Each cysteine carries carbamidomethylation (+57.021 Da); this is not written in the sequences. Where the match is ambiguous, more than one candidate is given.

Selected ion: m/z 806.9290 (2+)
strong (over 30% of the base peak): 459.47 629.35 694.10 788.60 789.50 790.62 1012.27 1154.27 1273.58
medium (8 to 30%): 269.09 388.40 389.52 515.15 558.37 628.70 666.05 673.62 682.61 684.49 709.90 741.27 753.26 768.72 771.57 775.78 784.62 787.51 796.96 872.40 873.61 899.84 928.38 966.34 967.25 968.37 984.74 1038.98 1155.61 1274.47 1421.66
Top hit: IIIGNDDGWAVANVR 0.99
Elemental formula: C71H113N21O22 | Matched intensity: 42% | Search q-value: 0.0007 | Protein's organism: Serendipita vermifera | Measured neutral mass: 1611.843 Da
Assignments: 694.10 = y13++ | 1154.27 = b11 | 459.47 = y4 | 629.35 = y6 | 1273.58 = y12 | 558.37 = y5 | 872.40 = y8 | 388.40 = y3 | 1274.47 = y12 13C | 741.27 = b7 | 1421.66 = b14-NH3 | 966.34 = b9-H2O

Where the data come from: The sample derives from Serendipita vermifera MAFF 305830. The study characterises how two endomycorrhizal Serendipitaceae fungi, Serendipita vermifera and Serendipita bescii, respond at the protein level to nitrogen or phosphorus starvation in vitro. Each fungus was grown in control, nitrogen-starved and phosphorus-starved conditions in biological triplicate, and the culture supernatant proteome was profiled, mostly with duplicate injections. Sample conditions: method: 2D LC-MS/MS, LTQ Orbitrap. The digestion used trypsin. Fragments were measured at unit resolution, so match them within 0.5 m/z.